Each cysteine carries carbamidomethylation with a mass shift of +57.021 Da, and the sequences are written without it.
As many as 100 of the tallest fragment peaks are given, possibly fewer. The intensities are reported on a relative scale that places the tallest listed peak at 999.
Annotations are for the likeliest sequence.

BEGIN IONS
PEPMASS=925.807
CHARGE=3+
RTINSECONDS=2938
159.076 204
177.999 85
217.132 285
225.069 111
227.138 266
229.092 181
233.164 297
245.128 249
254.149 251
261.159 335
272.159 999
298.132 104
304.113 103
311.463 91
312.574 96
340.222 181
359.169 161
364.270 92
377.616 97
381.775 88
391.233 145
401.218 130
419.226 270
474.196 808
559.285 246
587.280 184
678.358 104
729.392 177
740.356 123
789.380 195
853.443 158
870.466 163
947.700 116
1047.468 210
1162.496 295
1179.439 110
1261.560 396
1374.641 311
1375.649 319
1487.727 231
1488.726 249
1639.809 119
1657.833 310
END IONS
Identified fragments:
789.380  y(6)
1047.468  y(8) +EE
1162.496  y(9) +D
1261.560  y(10) +V
1374.641  y(11) +I
1487.727  y(12) +L
1657.833  y(14) +GL
159.076  b(2) +SA
272.159  b(3) +L
419.226  b(4) +F
1639.809  y(14)-H2O
254.149  b(3)-H2O
401.218  b(4)-H2O
391.233  a(4)
217.132  internal PF-CO
233.164  internal LF-CO
245.128  internal PF
261.159  internal LF
359.169  internal PFN
474.196  internal PFND
587.280  internal PFNDL
1375.649  y(11) isotope
1488.726  y(12) isotope
First choice: SALFLPFNDLGLLIVDEEHEQTFK
Probability: 0.90
Mods: none
Monoisotopic mass: 2774.4167 Da
Matched intensity: 72%
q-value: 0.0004
Protein match: Replication restart protein PriA (priA, A5FE79)
Observed mass: 2774.399 Da

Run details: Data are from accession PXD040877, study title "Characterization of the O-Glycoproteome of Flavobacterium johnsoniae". Origin (species): Flavobacterium johnsoniae UW101. Sample conditions: strain: UW101; material: soluble fraction; extract: SDS-PAGE gel bands, trypsin digest. The proteins underwent trypsin digestion. Mass spectrometer used: Orbitrap Fusion Lumos.